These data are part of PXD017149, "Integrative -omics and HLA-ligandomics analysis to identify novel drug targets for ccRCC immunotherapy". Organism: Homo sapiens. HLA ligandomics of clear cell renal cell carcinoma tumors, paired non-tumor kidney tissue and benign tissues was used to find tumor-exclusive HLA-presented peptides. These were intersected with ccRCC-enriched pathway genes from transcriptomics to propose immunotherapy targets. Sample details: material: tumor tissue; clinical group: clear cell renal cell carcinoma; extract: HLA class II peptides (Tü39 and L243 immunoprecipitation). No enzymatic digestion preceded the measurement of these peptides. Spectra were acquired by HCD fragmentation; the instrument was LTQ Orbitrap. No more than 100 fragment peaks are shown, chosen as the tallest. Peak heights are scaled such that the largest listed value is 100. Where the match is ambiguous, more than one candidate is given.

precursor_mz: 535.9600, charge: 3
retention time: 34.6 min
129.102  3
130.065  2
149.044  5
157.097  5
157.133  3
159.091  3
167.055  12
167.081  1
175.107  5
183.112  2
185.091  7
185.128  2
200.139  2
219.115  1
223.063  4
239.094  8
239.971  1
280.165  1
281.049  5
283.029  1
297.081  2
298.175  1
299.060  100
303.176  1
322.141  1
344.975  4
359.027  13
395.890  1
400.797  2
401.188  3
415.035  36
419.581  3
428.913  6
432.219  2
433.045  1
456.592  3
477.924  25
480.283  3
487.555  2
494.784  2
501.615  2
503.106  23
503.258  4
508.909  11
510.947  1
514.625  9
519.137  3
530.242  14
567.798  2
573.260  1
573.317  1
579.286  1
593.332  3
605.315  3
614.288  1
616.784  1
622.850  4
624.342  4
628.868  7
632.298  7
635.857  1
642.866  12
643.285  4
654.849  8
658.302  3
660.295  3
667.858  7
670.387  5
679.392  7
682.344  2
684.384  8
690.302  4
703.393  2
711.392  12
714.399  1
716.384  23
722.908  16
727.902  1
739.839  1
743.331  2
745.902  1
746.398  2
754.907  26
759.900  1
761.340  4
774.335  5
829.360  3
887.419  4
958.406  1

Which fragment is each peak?
ion	m/z
y2	175.107
y3	322.141
y11++	605.315
y12++	654.849
y13++	711.392
y14++	754.907
b2	185.091
b3	298.175
b11++	593.332
b12++	642.866
b13++	716.384
y11-CH4SO++	573.317
y12-CH4SO++	622.850
y13-CH4SO++	679.392
y14-CH4SO++	722.908
y14-H2O++	745.902
y14-NH3++	746.398
b2-H2O	167.081
b3-H2O	280.165
a2	157.097
prec-CH4SO+++	514.625

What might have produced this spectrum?
PSIVGRPRHQGVM[Oxidation]VG
Conf.: 99%

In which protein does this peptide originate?
Actin, cytoplasmic 2 (ACTG1, P63261), residues 32 to 46 (other genes whose proteins hold it: 5).

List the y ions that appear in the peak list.
y2, y3, y11, y12, y13 and y14.

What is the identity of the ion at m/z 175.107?
mz=175.107; ion=y2; description=the last 2 residues (VG), charge 1+

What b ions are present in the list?
b2, b3, b11, b12 and b13.